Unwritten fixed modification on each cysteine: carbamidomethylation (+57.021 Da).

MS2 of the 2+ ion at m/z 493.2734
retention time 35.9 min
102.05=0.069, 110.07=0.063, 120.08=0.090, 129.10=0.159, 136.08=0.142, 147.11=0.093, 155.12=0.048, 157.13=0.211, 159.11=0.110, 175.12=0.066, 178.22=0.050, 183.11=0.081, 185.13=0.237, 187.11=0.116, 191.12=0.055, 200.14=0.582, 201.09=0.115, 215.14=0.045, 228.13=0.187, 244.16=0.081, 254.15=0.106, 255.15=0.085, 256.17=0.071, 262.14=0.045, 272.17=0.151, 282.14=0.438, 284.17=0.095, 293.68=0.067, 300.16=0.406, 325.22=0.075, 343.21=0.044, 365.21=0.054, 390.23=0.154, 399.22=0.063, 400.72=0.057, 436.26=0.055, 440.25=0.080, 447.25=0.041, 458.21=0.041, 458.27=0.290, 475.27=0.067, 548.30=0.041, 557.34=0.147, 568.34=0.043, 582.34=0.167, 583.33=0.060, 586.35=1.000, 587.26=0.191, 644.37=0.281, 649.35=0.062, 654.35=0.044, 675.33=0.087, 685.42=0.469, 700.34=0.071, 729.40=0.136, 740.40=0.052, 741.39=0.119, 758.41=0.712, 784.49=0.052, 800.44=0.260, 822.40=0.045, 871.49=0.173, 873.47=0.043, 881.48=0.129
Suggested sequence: NLNSVSVPR
Certainty: high
Modified residues: none; Chemical formula: C41H72N14O14; Theoretical neutral mass: 984.5352 Da; Share of listed intensity explained: 27%; Bond coverage: 5 of 8; Protein: Hepatocyte growth factor receptor (MET, P08581); Position in protein: 766-774; Taxon: Homo sapiens; Order not fixed by the main ion series: N1-L2, S6-P8
Marked peaks:
m/z 175.12: y1
m/z 200.14: a2
m/z 228.13: b2
m/z 255.15: y2-NH3
m/z 458.27: y4
m/z 557.34: y5
m/z 644.37: y6
m/z 740.40: y7-H2O
m/z 741.39: y7-NH3
m/z 758.41: y7

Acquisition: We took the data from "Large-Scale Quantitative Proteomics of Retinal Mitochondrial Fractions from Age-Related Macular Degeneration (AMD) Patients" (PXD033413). The sample originates from Homo sapiens. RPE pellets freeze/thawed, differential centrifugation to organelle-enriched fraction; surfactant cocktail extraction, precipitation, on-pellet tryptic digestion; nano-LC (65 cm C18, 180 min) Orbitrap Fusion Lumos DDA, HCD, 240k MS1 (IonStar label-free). Conditions of this sample: material: retinal pigment epithelium, organelle-enriched fraction; clinical group: early AMD (Minnesota Grading System stage 2). Proteins were proteolysed with trypsin. Instrument | Orbitrap Fusion Lumos.